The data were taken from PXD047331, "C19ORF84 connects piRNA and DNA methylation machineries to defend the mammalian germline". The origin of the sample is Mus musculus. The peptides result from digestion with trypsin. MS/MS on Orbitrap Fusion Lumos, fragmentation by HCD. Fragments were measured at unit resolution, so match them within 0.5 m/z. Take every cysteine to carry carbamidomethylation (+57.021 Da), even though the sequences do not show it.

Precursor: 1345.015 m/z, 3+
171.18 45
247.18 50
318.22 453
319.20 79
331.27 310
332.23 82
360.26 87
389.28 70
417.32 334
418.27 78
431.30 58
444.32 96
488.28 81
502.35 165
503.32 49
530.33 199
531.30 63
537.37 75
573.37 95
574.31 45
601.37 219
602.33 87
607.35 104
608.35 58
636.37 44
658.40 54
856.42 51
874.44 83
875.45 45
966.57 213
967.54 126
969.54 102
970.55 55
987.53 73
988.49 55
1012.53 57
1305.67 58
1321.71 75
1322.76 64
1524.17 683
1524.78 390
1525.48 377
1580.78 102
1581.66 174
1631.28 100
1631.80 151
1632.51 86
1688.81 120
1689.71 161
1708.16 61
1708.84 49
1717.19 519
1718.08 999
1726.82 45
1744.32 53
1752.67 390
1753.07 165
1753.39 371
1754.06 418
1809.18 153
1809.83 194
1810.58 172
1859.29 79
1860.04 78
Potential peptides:
* GIM(ox)VLAGDTLPIEVYCHLPVLCEDQNLPYVYIPSK, probability 0.90
PTMs: oxidation on M3 | Bond coverage: 14 of 34 | Organism: Mus musculus | Stretches of unproven order: G1-I2, P11-D24, Q25-L27, P28-V30, P33-K35
Assigned peaks: y25++ 1524.17; y29++ 1717.19; b3 318.22; y30++ 1752.67; b27-H2O++ 1525.48; b4 417.32; y3 331.27; b6 601.37; y8 966.57; b5 530.33; a5 502.35; y31++ 1809.18; y8 isotope 967.54; y28++ 1688.81; y5 607.35; y26++ 1580.78; b10-H2O or y16++ 969.54; y27++ 1631.28; y4 444.32; a6 573.37; b6 isotope 602.33; b9 874.44; b4 isotope 418.27; y11 1321.71; b10 987.53; a4 389.28; y11 isotope 1322.76; b5 isotope 531.30; b10 isotope 988.49; b7 658.40; b9-H2O 856.42; y14-NH3 1708.84; b9 isotope 875.45; b2 171.18